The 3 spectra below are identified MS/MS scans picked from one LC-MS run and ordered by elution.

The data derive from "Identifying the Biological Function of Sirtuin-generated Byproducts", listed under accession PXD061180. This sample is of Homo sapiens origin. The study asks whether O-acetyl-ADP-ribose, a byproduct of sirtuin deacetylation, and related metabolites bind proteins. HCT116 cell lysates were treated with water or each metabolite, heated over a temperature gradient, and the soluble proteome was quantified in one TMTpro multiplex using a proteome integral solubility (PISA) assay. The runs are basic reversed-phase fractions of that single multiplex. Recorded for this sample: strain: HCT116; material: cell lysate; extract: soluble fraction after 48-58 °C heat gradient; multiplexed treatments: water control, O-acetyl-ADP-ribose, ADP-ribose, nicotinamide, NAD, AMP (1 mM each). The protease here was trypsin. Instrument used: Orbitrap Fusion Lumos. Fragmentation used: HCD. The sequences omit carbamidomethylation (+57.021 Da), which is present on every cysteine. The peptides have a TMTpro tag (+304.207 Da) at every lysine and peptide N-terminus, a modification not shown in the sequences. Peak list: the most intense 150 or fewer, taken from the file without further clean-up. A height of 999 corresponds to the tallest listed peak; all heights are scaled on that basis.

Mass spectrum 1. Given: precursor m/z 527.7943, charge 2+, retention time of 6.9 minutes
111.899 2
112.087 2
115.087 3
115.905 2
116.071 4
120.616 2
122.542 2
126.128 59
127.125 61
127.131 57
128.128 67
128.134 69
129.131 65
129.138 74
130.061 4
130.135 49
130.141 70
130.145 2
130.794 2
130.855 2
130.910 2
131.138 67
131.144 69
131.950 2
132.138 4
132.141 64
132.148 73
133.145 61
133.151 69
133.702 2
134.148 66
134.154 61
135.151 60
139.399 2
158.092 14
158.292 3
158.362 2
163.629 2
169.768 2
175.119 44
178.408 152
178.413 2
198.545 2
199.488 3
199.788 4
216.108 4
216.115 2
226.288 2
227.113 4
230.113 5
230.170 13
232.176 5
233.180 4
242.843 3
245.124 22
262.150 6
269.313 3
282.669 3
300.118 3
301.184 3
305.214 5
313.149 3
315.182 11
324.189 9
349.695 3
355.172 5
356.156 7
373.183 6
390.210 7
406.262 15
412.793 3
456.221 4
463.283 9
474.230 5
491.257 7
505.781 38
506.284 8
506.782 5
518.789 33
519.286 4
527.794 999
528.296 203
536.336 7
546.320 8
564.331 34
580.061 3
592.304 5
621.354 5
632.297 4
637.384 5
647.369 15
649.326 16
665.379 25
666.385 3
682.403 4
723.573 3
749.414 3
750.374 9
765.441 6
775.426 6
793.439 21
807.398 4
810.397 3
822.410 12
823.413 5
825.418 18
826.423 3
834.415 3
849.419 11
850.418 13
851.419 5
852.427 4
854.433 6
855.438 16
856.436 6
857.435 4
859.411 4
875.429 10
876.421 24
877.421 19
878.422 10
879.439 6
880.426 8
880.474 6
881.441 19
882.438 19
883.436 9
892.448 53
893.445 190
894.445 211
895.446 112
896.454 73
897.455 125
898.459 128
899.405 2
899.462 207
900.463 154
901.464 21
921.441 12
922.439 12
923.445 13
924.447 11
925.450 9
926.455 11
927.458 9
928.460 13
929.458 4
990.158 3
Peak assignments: 175.119 y1; 262.150 y2; 390.210 y3; 491.257 y4; 592.304 y5; 649.326 y6; 406.262 b1; 463.283 b2; 564.331 b3; 665.379 b4; 793.439 b5; 880.474 b6; 158.092 y1-NH3; 245.124 y2-NH3; 373.183 y3-NH3; 474.230 y4-NH3; 632.297 y6-NH3; 546.320 b3-H2O; 647.369 b4-H2O; 775.426 b5-H2O; 536.336 a3; 637.384 a4; 765.441 a5; 518.789 p-H2O²⁺; 527.794 p²⁺; 112.087 imm. R-NH3; 305.214 cleaved tag; 126.128 reporter; 127.125 reporter; 127.131 reporter; 128.128 reporter; 128.134 reporter; 129.131 reporter; 129.138 reporter; 130.135 reporter; 130.141 reporter; 130.145 reporter; 131.138 reporter; 131.144 reporter; 132.138 reporter; 132.141 reporter; 132.148 reporter; 133.145 reporter; 133.151 reporter; 134.148 reporter; 134.154 reporter; 135.151 reporter; 519.286 p-H2O²⁺ isotope; 528.296 p²⁺ isotope; 666.385 b4 isotope
Interpretation: TGTTQSR
ID confidence: 99%
Precursor mass error: +0.1 ppm
Matched intensity: 58%
Protein match: PDZ and LIM domain protein 5 (PDLIM5, Q96HC4)
Species: Homo sapiens

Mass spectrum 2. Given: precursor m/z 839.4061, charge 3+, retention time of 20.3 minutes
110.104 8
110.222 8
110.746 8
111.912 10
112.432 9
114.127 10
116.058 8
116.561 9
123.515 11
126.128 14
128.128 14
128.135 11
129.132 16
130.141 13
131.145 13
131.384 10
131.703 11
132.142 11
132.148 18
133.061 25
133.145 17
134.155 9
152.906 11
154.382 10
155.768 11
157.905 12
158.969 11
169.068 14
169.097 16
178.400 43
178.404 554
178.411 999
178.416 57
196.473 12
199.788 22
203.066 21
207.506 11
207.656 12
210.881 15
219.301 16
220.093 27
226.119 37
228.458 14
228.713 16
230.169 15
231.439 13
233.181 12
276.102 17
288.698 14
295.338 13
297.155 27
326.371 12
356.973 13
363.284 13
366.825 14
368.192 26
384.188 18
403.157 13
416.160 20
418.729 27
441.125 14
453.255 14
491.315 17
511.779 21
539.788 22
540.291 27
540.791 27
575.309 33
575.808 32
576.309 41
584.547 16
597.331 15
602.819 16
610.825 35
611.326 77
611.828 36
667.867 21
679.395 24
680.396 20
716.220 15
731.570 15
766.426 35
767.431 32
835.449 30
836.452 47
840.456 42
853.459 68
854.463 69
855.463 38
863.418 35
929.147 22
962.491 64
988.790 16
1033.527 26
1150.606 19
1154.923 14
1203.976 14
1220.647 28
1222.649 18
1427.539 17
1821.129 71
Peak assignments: 220.093 y2; 491.315 b2; 679.395 b4; 766.426 b5; 853.459 b6; 1220.647 b11; 203.066 y2-NH3; 835.449 b6-H2O; 126.128 reporter; 128.128 reporter; 128.135 reporter; 129.132 reporter; 130.141 reporter; 131.145 reporter; 132.142 reporter; 132.148 reporter; 133.145 reporter; 134.155 reporter; 680.396 b4 isotope; 767.431 b5 isotope; 854.463 b6 isotope; 855.463 b6 2nd isotope
Interpretation: SVSTSSPAGAAIASTSGASNNSSSN
ID confidence: 90%
Precursor mass error: +0.2 ppm
Matched intensity: 15%
Protein match: Serine/threonine-protein kinase tousled-like 2 (TLK2, Q86UE8)
Species: Homo sapiens

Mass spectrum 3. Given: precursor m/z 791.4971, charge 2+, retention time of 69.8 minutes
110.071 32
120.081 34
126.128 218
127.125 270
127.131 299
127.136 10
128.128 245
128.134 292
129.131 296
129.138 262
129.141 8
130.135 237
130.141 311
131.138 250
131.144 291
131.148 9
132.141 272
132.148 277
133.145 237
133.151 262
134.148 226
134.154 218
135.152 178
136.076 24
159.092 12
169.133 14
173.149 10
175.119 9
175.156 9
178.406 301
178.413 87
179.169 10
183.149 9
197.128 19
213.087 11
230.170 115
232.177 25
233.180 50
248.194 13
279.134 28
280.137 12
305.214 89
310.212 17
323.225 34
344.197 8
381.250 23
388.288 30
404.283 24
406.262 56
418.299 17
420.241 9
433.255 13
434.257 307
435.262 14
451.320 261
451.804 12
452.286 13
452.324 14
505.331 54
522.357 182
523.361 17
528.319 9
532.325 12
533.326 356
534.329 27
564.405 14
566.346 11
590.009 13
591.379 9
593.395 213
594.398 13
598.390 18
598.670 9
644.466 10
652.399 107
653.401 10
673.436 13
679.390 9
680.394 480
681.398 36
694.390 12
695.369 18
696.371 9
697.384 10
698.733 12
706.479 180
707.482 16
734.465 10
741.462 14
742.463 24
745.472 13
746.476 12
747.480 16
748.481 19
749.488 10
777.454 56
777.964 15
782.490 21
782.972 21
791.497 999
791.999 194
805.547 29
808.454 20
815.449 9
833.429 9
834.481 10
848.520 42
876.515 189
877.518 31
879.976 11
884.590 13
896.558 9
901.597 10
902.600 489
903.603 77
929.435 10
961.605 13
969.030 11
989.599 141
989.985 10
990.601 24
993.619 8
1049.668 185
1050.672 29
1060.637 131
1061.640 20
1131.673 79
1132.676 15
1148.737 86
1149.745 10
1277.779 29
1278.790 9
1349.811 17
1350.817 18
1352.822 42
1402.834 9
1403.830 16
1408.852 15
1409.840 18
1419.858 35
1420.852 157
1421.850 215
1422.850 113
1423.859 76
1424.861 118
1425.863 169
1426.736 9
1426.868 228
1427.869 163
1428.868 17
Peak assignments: 451.320 y1; 522.357 y2; 593.395 y3; 706.479 y4; 805.547 y5; 902.600 y6; 451.804 y6²⁺; 1049.668 y7; 1148.737 y8; 434.257 b1; 533.326 b2; 680.394 b3; 777.454 b4; 876.515 b5; 989.599 b6; 1060.637 b7; 1131.673 b8; 406.262 a1; 505.331 a2; 652.399 a3; 848.520 a5; 961.605 a6; 782.490 p-H2O²⁺; 791.497 p²⁺; 169.133 int PV-CO; 197.128 int PV; 310.212 int PVL; 344.197 int VFP; 381.250 int PVLA; 452.286 int PVLAA; 120.081 imm. F; 305.214 cleaved tag; 126.128 reporter; 127.125 reporter; 127.131 reporter; 127.136 reporter; 128.128 reporter; 128.134 reporter; 129.131 reporter; 129.138 reporter; 129.141 reporter; 130.135 reporter; 130.141 reporter; 131.138 reporter; 131.144 reporter; 131.148 reporter; 132.141 reporter; 132.148 reporter; 133.145 reporter; 133.151 reporter; 134.148 reporter; 134.154 reporter; 135.152 reporter; 435.262 b1 isotope; 452.324 y1 isotope; 523.361 y2 isotope; 534.329 b2 isotope; 594.398 y3 isotope; 653.401 a3 isotope; 681.398 b3 isotope; 707.482 y4 isotope; 791.999 p²⁺ isotope; 877.518 b5 isotope; 903.603 y6 isotope; 990.601 b6 isotope; 1050.672 y7 isotope; 1061.640 b7 isotope; 1132.676 b8 isotope; 1149.745 y8 isotope
Interpretation: EVFPVLAAK
ID confidence: 99%
Precursor mass error: +0.6 ppm
Matched intensity: 78%
Protein match: Programmed cell death 6-interacting protein (PDCD6IP, Q8WUM4)
Species: Homo sapiens